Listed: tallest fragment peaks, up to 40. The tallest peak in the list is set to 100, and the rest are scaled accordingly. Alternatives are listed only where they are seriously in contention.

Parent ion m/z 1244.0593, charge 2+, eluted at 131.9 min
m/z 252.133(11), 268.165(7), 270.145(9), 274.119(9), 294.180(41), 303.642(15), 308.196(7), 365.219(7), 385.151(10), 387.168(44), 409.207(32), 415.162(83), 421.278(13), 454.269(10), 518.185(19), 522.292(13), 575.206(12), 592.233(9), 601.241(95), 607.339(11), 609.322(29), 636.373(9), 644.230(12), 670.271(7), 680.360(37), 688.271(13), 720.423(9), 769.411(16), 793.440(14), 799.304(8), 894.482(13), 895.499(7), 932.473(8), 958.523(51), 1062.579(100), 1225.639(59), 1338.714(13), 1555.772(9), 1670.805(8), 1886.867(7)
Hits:
1. C[+39.9949]SAIWSEDGC[+57.0215]IYPATIASIDFK 70%
Neutral mass: 2486.104 Da
Peak annotations: y10 (1062.579), b5 (601.241), b4 (415.162), y11 (1225.639), a4 (387.168), y2 (294.180), y6 (680.360), y3 (409.207), y5 (609.322), int(WSED) (518.185), y7 (793.440), y8 (894.482), y4 (522.292), b6 (688.271), y12 (1338.714), int(PAT-H2O) (252.133), y14 (1555.772), int(WS) (274.119), int(PAT) (270.145), y15 (1670.805), b7-H2O (799.304), b6-H2O (670.271), y17 (1886.867)

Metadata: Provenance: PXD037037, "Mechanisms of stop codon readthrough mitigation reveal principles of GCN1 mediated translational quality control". The study's record names Caenorhabditis elegans and Homo sapiens. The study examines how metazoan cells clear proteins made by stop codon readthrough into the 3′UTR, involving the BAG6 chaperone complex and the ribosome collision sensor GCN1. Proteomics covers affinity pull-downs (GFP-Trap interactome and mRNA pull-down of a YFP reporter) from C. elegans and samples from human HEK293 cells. The protease used was trypsin. Mass spectrometer Q Exactive HF, fragmentation HCD.